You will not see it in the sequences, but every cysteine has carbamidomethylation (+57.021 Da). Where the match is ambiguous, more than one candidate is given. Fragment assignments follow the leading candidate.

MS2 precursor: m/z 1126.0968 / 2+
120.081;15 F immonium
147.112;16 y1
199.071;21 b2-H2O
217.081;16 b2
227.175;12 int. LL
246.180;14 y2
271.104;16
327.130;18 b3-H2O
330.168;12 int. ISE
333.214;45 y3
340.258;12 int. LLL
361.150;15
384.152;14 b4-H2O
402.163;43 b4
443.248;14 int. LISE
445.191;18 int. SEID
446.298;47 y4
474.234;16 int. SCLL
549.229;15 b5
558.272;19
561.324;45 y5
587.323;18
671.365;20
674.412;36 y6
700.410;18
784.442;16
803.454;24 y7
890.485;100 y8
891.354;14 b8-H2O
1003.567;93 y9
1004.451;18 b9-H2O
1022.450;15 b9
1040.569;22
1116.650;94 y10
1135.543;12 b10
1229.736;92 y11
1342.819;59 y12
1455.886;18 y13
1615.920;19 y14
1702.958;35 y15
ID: DTQGFSCLLLLISEIDLSVK, 0.99
Chemical formula: C100H167N23O33S
Calculated mass: 2250.1817 Da
Precursor error: -1.2 ppm
Backbone bonds with an ion: 17 of 19
Observed mass: 2250.179 Da

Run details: Experimental condition: run type: standard. Fragmentation by HCD. Sample: chemically synthesised peptides.